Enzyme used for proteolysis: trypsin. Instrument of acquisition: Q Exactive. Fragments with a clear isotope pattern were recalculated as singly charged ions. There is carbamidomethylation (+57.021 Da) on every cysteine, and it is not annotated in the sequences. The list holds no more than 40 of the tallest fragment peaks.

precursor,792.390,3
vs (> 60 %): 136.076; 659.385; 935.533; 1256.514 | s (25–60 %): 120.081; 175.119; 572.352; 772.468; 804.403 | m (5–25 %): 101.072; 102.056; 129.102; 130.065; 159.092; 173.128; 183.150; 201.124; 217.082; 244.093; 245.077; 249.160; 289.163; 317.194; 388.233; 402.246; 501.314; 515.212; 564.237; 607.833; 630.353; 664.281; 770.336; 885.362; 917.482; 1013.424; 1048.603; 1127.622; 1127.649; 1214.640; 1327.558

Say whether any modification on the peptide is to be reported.
No modifications to list.

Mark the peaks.
Q immonium (101.072), E immonium (102.056), Y immonium (136.076), int(IS-CO) (173.128), y1 (175.119), a2 (183.150), int(IS) (201.124), int(SE) (217.082), int(DQ) (244.093), y2 (289.163), y3 (402.246), y5 (572.352), y6 (659.385), b7 (770.336), y7 (772.468), b8 (885.362), y8 (935.533), b9 (1013.424), y9 (1048.603), b11 (1256.514), b12 (1327.558)

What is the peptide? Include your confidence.
* LPDPSEMDQNEALYISGILNR 99%

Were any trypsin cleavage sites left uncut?
Missed cleavages: none.

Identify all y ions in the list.
y1, y2, y3, y5, y6, y7, y8 and y9.

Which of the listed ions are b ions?
b7, b8, b9, b11 and b12.

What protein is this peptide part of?
Uncharacterized protein (Tb09.160.0720, Q38FW7), residues 205 to 225.